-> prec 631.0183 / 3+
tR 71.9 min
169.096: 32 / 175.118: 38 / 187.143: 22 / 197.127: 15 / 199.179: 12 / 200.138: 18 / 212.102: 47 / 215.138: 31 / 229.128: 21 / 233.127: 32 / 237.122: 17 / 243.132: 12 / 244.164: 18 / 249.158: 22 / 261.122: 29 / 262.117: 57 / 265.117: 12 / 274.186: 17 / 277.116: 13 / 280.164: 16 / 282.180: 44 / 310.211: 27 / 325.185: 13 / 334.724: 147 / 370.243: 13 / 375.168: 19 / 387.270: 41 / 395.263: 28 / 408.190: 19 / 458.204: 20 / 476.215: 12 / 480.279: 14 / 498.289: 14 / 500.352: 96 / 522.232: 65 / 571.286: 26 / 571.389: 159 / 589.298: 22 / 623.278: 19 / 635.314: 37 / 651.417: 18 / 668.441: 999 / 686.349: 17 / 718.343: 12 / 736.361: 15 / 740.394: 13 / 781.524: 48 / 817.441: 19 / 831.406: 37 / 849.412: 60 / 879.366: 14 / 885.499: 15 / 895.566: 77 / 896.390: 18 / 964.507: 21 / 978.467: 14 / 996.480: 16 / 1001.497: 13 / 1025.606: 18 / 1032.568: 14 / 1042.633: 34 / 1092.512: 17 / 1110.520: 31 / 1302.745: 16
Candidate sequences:
1. LTIC(cam)TPYFNLPAILVR | toss-up, 50%
2. LTIC(cam)TPYFNLPALLVR | toss-up, 50%
The sequence fits with Ile and with Leu.
Assignments, taking the likeliest candidate:
175.12 → y1
274.19 → y2
387.27 → y3
500.35 → y4
571.39 → y5
668.44 → y6
334.72 → y6 2+
781.52 → y7
895.57 → y8
1042.63 → y9
1302.75 → y11
215.14 → b2
589.30 → b5
686.35 → b6
849.41 → b7
996.48 → b8
1110.52 → b9
370.24 → y3-NH3
651.42 → y6-NH3
1025.61 → y9-NH3
197.13 → b2-H2O
310.21 → b3-H2O
571.29 → b5-H2O
831.41 → b7-H2O
978.47 → b8-H2O
1092.51 → b9-H2O
187.14 → a2
169.10 → internal-PA
233.13 → internal-PY-CO
261.12 → internal-PY
262.12 → internal-FN
282.18 → internal-LPA
325.19 → internal-NLP
375.17 → internal-TIC(cam)
395.26 → internal-LPAI
408.19 → internal-PYF
476.22 → internal-TIC(cam)T
522.23 → internal-PYFN
635.31 → internal-PYFNL

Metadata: Proteins were cut into peptides with trypsin. Fragment spectra were generated by HCD and measured on Orbitrap Fusion Lumos.